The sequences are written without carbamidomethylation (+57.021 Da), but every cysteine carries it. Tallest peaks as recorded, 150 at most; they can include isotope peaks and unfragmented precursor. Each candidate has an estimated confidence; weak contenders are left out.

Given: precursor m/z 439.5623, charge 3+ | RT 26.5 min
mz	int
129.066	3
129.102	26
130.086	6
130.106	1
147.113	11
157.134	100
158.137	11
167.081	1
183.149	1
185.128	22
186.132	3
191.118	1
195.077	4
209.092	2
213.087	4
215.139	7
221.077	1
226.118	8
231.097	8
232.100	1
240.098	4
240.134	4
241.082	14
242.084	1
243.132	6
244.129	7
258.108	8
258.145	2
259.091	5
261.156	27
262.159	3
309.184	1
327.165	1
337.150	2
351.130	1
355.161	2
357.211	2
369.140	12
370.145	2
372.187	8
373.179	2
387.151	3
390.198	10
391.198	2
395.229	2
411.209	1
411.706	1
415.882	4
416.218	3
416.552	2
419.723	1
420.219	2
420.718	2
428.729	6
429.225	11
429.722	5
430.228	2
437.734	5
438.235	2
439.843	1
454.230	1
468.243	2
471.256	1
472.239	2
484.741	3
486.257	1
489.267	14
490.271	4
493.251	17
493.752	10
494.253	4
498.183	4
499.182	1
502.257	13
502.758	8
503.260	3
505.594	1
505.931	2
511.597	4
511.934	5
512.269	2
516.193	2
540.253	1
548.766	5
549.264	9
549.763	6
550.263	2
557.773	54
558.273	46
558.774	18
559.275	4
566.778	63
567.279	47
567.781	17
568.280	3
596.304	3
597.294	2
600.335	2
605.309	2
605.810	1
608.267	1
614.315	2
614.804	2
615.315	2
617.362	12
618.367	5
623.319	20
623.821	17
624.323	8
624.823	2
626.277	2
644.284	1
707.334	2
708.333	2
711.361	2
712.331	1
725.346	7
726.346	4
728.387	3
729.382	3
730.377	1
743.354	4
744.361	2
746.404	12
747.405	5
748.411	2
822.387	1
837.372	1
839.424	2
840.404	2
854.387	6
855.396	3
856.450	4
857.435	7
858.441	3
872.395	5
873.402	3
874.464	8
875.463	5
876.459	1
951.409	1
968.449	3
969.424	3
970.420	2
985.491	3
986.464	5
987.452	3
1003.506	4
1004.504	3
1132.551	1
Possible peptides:
  ALEEQEKVENK (prob. 99%)
Mods: none
Calculated monoisotopic mass: 1315.6620 Da
Share of listed intensity explained: 83%
From protein: Centrosomal protein 43 (CEP43, O95684)
Position in protein: 44-54
Organism: Homo sapiens
Observed mass: 1315.665 Da
Residues whose order the peaks leave open: none
Fragment ions:
* 157.13 = a2+
* 566.78 = y9++
* 557.77 = y9-H2O++
* 567.28 = y9++ iso1
* 558.27 = y9-H2O++ iso1
* 261.16 = y2+
* 129.10 = y1-H2O+
* 185.13 = b2+
* 623.32 = y10++
* 558.77 = y9-H2O++ iso2
* 623.82 = y10++ iso1
* 567.78 = y9++ iso2
* 493.25 = y8-H2O++
* 489.27 = y4+
* 241.08 = internal EE-H2O
* 502.26 = y8++
* 617.36 = y5+
* 369.14 = internal EEQ-H2O
* 746.40 = y6+
* 429.23 = y7-NH3++
* 147.11 = y1+
* 158.14 = a2+ iso1
* 493.75 = y8-H2O++ iso1
* 390.20 = y3+
* 231.10 = internal EE-CO
* 624.32 = y10++ iso2
* 502.76 = y8++ iso1
* 874.46 = y7+
* 258.11 = internal EQ
* 372.19 = y3-H2O+
* 215.14 = internal LE-CO
* 857.44 = y7-NH3+
* 244.13 = y2-NH3+
* 428.73 = y7-H2O++
* 243.13 = internal LE
* 130.09 = y1-NH3+
* 429.72 = y7-NH3++ iso1
* 875.46 = y7+ iso1
* 437.73 = y7++
* 618.37 = y5+ iso1
* 259.09 = internal EE
* 747.41 = y6+ iso1
* 494.25 = y8-H2O++ iso2
* 415.88 = y10+++
* 1003.51 = y8+
* 856.45 = y7-H2O+
* 559.28 = y9-H2O++ iso3
* 240.13 = internal EK-H2O
* 240.10 = internal EQ-H2O
* 490.27 = y4+ iso1
* 262.16 = y2+ iso1
* 568.28 = y9++ iso3
* 729.38 = y6-NH3+
* 503.26 = y8++ iso2
* 858.44 = y7-NH3+ iso1
* 728.39 = y6-H2O+
* 1004.50 = y8+ iso1
* 387.15 = internal EEQ
* 186.13 = b2+ iso1
* 985.49 = y8-H2O+
* 416.22 = y10+++ iso1
* 438.24 = y7++ iso1
* 370.15 = internal EEQ-H2O iso1
* 624.82 = y10++ iso3
* 391.20 = y3+ iso1
* 614.32 = y10-H2O++
* 416.55 = y10+++ iso2
* 357.21 = internal EKV
* 258.15 = internal EK
* 614.80 = y10-NH3++
* 516.19 = internal EEQE
* 600.34 = y5-NH3+
* 748.41 = y6+ iso2
* 472.24 = y4-NH3+
* 430.23 = y7-NH3++ iso2
* 130.11 = y1-H2O+ iso1
* 471.26 = y4-H2O+
* 876.46 = y7+ iso2
* 486.26 = internal EKVE
* 242.08 = internal EE-H2O iso1
* 232.10 = internal EE-CO iso1
* 309.18 = y5++
* 1132.55 = y9+

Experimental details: The sample was obtained from Homo sapiens. The method of fragmentation was HCD.